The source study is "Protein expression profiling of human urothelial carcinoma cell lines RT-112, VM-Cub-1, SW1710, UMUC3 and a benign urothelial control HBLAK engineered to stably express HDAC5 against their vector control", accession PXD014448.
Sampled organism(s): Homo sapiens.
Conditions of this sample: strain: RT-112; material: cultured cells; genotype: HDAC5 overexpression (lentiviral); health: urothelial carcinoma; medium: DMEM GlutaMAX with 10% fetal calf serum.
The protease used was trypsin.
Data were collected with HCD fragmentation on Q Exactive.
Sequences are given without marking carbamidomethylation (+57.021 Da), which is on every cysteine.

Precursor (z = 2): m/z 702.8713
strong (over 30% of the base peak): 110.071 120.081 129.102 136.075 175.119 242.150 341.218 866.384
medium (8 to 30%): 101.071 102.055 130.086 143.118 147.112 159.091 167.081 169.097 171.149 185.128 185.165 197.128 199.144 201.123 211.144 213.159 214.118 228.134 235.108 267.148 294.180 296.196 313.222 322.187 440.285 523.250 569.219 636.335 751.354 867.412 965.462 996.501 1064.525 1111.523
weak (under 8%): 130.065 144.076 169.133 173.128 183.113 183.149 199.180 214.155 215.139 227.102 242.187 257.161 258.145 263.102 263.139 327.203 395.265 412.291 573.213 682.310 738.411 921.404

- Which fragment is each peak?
  y1 at 147.11, y2 at 294.18, y5 at 523.25, y6 at 636.34, y7 at 751.35, y8 at 866.38, y9 at 965.46, y10 at 1064.53, b3 at 242.15, b4 at 341.22, b5 at 440.29, y1-H2O at 129.10, y1-NH3 at 130.09, a2 at 101.07, a3 at 214.16, a4 at 313.22, a5 at 412.29, int VV-CO at 171.15, int AL at 185.13, int LV-CO at 185.17, int VV at 199.14, int LV at 213.16, int LGG at 228.13, int DF-CO at 235.11, int DF at 263.10, immonium F at 120.08

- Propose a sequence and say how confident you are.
  #1 GALVVVN(deam)DLGGDFK (99%)

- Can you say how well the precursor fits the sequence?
  Error -1.1 ppm vs. calculated m/z 702.8721.

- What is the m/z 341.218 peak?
  m/z 341.218 is identified as b4, representing the first 4 residues (GALV), charge 1+.

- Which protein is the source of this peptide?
  Peroxisomal multifunctional enzyme type 2 (HSD17B4, P51659), residues 33 to 46.

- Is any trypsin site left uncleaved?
  It has none.